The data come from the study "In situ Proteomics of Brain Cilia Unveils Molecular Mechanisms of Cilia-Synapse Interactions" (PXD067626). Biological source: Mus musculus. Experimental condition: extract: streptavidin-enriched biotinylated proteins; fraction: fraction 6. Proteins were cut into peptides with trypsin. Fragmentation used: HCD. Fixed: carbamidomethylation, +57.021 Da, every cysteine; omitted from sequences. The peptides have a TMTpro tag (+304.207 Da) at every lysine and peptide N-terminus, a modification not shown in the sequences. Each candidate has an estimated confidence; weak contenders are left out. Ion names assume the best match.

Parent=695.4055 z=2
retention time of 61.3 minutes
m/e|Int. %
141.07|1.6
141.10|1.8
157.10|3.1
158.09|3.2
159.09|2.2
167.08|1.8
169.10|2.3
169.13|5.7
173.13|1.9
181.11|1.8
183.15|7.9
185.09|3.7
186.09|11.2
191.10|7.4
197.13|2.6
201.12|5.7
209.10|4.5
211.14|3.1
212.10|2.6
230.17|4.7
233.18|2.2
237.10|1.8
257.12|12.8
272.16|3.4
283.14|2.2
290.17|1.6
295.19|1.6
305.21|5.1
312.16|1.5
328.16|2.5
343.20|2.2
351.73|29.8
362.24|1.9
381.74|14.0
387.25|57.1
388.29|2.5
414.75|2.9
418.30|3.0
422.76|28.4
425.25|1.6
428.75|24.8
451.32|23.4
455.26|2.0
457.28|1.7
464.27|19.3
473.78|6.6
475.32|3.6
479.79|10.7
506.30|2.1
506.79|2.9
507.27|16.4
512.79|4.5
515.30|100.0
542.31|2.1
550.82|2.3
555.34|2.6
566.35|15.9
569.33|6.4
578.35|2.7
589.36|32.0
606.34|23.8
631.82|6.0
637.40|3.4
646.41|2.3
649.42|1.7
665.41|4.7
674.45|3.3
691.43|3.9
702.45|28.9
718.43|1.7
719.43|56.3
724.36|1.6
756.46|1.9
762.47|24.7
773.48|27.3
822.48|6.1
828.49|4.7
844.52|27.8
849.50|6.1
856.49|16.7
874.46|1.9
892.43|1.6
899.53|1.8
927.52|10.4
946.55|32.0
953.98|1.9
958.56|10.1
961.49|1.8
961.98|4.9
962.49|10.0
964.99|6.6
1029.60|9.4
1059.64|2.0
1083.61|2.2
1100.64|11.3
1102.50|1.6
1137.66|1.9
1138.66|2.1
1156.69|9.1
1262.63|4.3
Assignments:
mz,ion
191.10,y2 +TA
290.17,y3 +V
362.24,b1 +G
475.32,b2 +L
589.36,b3 +N
702.45,b4 +L
773.48,b5 +A
844.52,b6 +A
958.56,b7 +N
1029.60,b8 +A
1100.64,b9 +A
272.16,y3-H2O
343.20,y4-H2O
756.46,b5-NH3
1083.61,b9-NH3
674.45,a4
305.21,whole tag
Candidate peptides:
- GLNLAANAAVTA [0.99]
Chemical formula: C54[13C]7H105N15[15N]2O19 | Share of listed intensity explained: 20% | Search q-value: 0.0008 | From protein: Receptor expression-enhancing protein 2 (Reep2, Q8VCD6) | Protein positions: 125-136 | Protein's organism: Mus musculus | Observed mass: 1388.796 Da | Specificity: one end was not made by the enzyme